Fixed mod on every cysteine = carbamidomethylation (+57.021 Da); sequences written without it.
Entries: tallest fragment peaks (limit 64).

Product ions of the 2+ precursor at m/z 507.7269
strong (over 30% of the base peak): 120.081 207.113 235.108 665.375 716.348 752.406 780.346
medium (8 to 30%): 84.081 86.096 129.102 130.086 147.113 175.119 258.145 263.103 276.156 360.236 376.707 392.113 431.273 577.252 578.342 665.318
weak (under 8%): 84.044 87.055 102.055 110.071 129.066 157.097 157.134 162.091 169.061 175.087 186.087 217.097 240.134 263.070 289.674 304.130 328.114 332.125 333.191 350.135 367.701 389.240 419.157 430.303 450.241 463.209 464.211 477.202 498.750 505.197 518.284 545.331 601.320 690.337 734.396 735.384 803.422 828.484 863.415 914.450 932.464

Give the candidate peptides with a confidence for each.
SFDM(ox)EIEK, high

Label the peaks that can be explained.
84.04 -> imm(E-H2O) | 84.08 -> imm(K-NH3) | 86.10 -> imm(L/I) | 102.06 -> imm(E) | 120.08 -> imm(F) | 129.10 -> y1-H2O+ | 130.09 -> y1-NH3+ | 147.11 -> y1+ | 207.11 -> a2+ | 217.10 -> b2-H2O+ | 235.11 -> b2+ | 258.15 -> y2-H2O+ | 263.07 -> int(DM(ox)) | 263.10 -> int(FD) | 276.16 -> y2+ | 332.13 -> b3-H2O+ | 350.14 -> b3+ | 389.24 -> y3+ | 392.11 -> int(DM(ox)E) | 464.21 -> y7++ | 505.20 -> int(DM(ox)EI) | 518.28 -> y4+ | 601.32 -> y5-CH4SO+ | 665.32 -> y5+ | 716.35 -> y6-CH4SO+ | 780.35 -> y6+ | 863.42 -> y7-CH4SO+

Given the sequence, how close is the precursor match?
The calculated m/z equals 507.7261; accordingly, the error equals +1.7 ppm.

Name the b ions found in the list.
b2 and b3.

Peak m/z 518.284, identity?
m/z 518.284 is assigned as y4+, that is, the last 4 residues (EIEK), charge 1+.

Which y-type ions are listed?
y1, y2, y3, y4, y5, y6 and y7.